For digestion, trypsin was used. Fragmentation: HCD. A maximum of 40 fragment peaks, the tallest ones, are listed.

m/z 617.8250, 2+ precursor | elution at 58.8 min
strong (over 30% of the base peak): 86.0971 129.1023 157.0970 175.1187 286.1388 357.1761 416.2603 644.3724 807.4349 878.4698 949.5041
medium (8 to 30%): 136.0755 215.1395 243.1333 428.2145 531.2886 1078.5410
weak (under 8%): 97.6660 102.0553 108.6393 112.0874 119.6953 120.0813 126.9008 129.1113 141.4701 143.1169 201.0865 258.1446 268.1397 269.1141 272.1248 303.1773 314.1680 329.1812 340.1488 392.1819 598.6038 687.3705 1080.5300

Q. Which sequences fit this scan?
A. (+43.01)-LEAAYLDLQR, almost certain, 99%

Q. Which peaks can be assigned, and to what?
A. y1 = 175.12 | y2 = 303.18 | y3 = 416.26 | y4 = 531.29 | y5 = 644.37 | y6 = 807.43 | y7 = 878.47 | y8 = 949.50 | y9 = 1078.54 | b1 = 157.10 | b2 = 286.14 | b3 = 357.18 | b4 = 428.21 | a1 = 129.10 | a2 = 258.14 | a3 = 329.18 | internal EA = 201.09 | internal EAA = 272.12 | internal YLD = 392.18 | imm(L/I) = 86.10 | imm(E) = 102.06 | imm(R-NH3) = 112.09 | imm(Y) = 136.08

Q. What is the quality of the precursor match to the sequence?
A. Error in ppm: +0.1 (calculated m/z 617.8250).

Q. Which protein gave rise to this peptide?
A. Tubulin-specific chaperone A (TBCA, O75347), residues 71 to 80.